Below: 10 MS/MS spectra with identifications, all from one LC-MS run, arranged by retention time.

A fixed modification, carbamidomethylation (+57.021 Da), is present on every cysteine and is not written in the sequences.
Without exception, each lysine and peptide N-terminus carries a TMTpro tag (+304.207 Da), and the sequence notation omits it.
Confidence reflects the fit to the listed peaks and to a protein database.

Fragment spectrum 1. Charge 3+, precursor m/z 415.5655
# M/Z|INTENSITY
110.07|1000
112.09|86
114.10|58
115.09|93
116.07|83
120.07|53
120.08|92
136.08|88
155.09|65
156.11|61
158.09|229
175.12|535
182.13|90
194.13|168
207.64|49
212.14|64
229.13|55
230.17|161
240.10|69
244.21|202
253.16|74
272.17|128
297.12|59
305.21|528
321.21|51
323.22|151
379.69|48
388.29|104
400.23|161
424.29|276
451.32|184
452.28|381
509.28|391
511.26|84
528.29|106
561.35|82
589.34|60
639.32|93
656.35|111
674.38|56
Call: FHQQGAPR (prob. 0.99)
Modifications: only the fixed ones; Formula: C49[13C]7H86N16[15N]2O14
Assigned peaks:
| m/z | ion |
|---|---|
| 175.12 | y1 |
| 272.17 | y2 |
| 400.23 | y4 |
| 528.29 | y5 |
| 656.35 | y6 |
| 452.28 | b1 |
| 589.34 | b2 |
| 158.09 | y1-NH3 |
| 511.26 | y5-NH3 |
| 639.32 | y6-NH3 |
| 424.29 | a1 |
| 561.35 | a2 |
| 110.07 | immonium H |
| 112.09 | immonium R-NH3 |
| 120.08 | immonium F |
| 305.21 | intact tag |

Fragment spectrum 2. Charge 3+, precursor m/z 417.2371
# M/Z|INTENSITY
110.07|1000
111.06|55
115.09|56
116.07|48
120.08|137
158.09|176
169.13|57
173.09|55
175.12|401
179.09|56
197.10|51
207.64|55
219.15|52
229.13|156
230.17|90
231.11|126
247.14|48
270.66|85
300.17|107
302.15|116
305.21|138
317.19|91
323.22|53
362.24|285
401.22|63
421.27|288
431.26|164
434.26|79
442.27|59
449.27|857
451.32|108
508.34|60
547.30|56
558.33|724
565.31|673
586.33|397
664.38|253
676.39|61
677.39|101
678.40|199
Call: GSHVFTAAR (prob. 0.99)
Modifications: only the fixed ones; Formula: C49[13C]7H89N15[15N]2O15
Assigned peaks:
| m/z | ion |
|---|---|
| 175.12 | y1 |
| 317.19 | y3 |
| 565.31 | y5 |
| 664.38 | y6 |
| 362.24 | b1 |
| 449.27 | b2 |
| 586.33 | b3 |
| 158.09 | y1-NH3 |
| 229.13 | y2-NH3 |
| 300.17 | y3-NH3 |
| 547.30 | y5-H2O |
| 431.26 | b2-H2O |
| 421.27 | a2 |
| 558.33 | a3 |
| 173.09 | internal-TA |
| 219.15 | internal-VF-CO |
| 247.14 | internal-VF |
| 110.07 | immonium H |
| 120.08 | immonium F |
| 305.21 | intact tag |

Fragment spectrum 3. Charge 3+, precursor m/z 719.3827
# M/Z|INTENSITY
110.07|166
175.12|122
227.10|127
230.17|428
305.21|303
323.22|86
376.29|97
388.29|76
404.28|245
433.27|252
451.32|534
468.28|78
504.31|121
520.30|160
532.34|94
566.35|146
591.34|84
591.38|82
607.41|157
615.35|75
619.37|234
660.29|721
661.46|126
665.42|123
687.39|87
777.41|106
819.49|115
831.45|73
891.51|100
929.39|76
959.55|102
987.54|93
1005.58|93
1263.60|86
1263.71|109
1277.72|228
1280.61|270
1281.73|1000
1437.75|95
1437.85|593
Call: NTVTQSASGDPEVDK (prob. 0.90)
Modifications: only the fixed ones; Formula: C78[13C]14H152N20[15N]4O34
Assigned peaks:
| m/z | ion |
|---|---|
| 451.32 | y1 |
| 566.35 | y2 |
| 665.42 | y3 |
| 891.51 | y5 |
| 520.30 | b2 |
| 619.37 | b3 |
| 831.45 | b5-NH3 |
| 591.38 | a3 |
| 305.21 | intact tag |

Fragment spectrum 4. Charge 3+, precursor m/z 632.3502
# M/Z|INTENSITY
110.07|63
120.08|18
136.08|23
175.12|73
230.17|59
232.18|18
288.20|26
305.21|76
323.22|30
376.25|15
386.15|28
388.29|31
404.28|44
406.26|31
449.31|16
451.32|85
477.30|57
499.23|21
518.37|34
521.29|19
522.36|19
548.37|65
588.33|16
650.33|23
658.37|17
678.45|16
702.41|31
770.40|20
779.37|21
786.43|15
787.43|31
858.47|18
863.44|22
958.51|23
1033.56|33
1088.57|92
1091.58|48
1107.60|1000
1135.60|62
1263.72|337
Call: SEEENQVNLPK (prob. 0.90)
Modifications: only the fixed ones; Formula: C69[13C]14H137N17[15N]4O28
Assigned peaks:
| m/z | ion |
|---|---|
| 451.32 | y1 |
| 548.37 | y2 |
| 521.29 | b2 |
| 650.33 | b3 |
| 779.37 | b4 |
| 305.21 | intact tag |

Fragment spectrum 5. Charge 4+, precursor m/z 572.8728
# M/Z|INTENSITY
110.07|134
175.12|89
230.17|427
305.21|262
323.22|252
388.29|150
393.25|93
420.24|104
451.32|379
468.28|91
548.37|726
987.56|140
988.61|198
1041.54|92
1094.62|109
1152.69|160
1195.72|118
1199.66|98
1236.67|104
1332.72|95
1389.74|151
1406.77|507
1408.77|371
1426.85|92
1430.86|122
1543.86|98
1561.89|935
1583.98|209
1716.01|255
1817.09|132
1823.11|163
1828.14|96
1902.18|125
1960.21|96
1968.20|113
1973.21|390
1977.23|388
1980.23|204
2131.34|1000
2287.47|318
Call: KELSELKPK (prob. 0.90)
Modifications: only the fixed ones; Formula: C80[13C]28H186N16[15N]8O27
Assigned peaks:
| m/z | ion |
|---|---|
| 451.32 | y1 |
| 548.37 | y2 |
| 1195.72 | b5 |
| 305.21 | intact tag |

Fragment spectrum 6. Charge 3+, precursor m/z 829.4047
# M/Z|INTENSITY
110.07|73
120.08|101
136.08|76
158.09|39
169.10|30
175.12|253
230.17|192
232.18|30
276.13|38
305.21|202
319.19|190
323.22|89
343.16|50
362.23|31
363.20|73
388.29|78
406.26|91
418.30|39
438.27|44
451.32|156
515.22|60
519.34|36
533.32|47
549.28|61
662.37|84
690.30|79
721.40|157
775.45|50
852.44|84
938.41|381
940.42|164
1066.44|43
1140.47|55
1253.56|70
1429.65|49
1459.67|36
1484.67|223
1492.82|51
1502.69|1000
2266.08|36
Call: EDIFKDNFDEM(+15.99)DTSR (prob. 0.90)
Modifications: oxidation on M11; Formula: C94[13C]14H166N22[15N]4O38S
Assigned peaks:
| m/z | ion |
|---|---|
| 175.12 | y1 |
| 363.20 | y3 |
| 549.28 | b2 |
| 662.37 | b3 |
| 158.09 | y1-NH3 |
| 690.30 | y6-CH4SO |
| 1066.44 | y9-CH4SO |
| 406.26 | a1 |
| 120.08 | immonium F |
| 305.21 | intact tag |
Likely co-fragmented peptide: TISDMFQNQDR [z=2] - b2 519.34, b4 721.40, b5 852.44, y7 938.41, y9 1140.47, y10 1253.56

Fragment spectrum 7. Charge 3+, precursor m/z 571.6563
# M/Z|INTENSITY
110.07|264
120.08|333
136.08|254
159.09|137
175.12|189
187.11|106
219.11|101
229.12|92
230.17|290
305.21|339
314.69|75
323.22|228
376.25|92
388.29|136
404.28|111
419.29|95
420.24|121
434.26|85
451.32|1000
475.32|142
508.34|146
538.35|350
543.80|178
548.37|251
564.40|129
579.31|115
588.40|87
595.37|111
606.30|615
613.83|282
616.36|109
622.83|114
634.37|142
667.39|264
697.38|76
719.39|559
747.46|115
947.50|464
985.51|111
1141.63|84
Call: DADLLDVESK (prob. 0.99)
Modifications: only the fixed ones; Formula: C62[13C]14H127N13[15N]4O26
Assigned peaks:
| m/z | ion |
|---|---|
| 451.32 | y1 |
| 538.35 | y2 |
| 667.39 | y3 |
| 420.24 | b1 |
| 606.30 | b3 |
| 719.39 | b4 |
| 947.50 | b6 |
| 305.21 | intact tag |

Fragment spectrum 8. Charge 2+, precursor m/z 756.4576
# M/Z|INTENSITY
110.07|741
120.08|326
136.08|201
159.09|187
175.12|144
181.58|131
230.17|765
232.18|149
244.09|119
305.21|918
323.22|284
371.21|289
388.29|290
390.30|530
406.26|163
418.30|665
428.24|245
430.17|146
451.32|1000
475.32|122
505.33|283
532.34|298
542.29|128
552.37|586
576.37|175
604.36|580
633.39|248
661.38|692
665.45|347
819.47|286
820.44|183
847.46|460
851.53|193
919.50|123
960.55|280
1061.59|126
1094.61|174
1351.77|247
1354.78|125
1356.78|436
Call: INEWLTK (prob. 0.99)
Modifications: only the fixed ones; Formula: C58[13C]14H116N12[15N]4O18
Assigned peaks:
| m/z | ion |
|---|---|
| 451.32 | y1 |
| 552.37 | y2 |
| 665.45 | y3 |
| 851.53 | y4 |
| 1094.61 | y6 |
| 418.30 | b1 |
| 532.34 | b2 |
| 661.38 | b3 |
| 847.46 | b4 |
| 960.55 | b5 |
| 1061.59 | b6 |
| 390.30 | a1 |
| 633.39 | a3 |
| 819.47 | a4 |
| 244.09 | internal-NE |
| 430.17 | internal-NEW |
| 159.09 | immonium W |
| 305.21 | intact tag |

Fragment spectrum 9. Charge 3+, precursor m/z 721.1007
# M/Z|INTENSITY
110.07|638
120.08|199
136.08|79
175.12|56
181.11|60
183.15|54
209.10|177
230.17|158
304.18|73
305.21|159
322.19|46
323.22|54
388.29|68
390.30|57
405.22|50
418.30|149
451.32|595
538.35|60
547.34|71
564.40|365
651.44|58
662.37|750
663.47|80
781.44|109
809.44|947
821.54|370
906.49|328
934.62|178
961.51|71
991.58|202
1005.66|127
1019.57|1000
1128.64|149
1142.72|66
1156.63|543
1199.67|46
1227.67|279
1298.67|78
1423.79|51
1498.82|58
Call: LEDFPIHAITGVLK (prob. 0.99)
Modifications: only the fixed ones; Formula: C89[13C]14H167N19[15N]4O26
Assigned peaks:
| m/z | ion |
|---|---|
| 451.32 | y1 |
| 564.40 | y2 |
| 663.47 | y3 |
| 821.54 | y5 |
| 934.62 | y6 |
| 1005.66 | y7 |
| 1142.72 | y8 |
| 418.30 | b1 |
| 547.34 | b2 |
| 662.37 | b3 |
| 809.44 | b4 |
| 906.49 | b5 |
| 1019.57 | b6 |
| 1156.63 | b7 |
| 1227.67 | b8 |
| 1498.82 | b11 |
| 1423.79 | b10-H2O |
| 390.30 | a1 |
| 781.44 | a4 |
| 991.58 | a6 |
| 1128.64 | a7 |
| 1199.67 | a8 |
| 181.11 | internal-HA-CO |
| 209.10 | internal-HA |
| 322.19 | internal-IHA |
| 110.07 | immonium H |
| 120.08 | immonium F |
| 305.21 | intact tag |

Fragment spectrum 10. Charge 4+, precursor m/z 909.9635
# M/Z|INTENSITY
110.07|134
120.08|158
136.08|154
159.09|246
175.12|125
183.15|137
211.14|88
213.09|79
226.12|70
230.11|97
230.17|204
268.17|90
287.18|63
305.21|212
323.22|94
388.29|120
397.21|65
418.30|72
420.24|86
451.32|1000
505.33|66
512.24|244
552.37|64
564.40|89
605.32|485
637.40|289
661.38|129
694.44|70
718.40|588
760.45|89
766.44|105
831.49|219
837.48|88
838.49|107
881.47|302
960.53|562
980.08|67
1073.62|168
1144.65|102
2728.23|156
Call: DGQILELADNTQTQVPLGEDWQDEWK (prob. 0.90)
Modifications: only the fixed ones; Formula: C148[13C]14H248N36[15N]4O54
Assigned peaks:
| m/z | ion |
|---|---|
| 451.32 | y1 |
| 637.40 | y2 |
| 766.44 | y3 |
| 881.47 | y4 |
| 420.24 | b1 |
| 605.32 | b3 |
| 718.40 | b4 |
| 831.49 | b5 |
| 960.53 | b6 |
| 1073.62 | b7 |
| 1144.65 | b8 |
| 183.15 | internal-PL-CO |
| 211.14 | internal-PL |
| 230.11 | internal-TQ |
| 268.17 | internal-PLG |
| 397.21 | internal-PLGE |
| 512.24 | internal-PLGED |
| 159.09 | immonium W |
| 305.21 | intact tag |

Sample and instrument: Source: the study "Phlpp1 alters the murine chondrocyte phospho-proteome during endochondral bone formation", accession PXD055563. This one is from Mus musculus. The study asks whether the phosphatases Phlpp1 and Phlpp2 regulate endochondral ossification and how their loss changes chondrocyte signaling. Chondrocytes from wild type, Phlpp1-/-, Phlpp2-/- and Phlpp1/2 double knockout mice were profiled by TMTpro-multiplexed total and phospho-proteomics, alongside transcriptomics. For digestion, trypsin was used. Instrument | Orbitrap Fusion Lumos.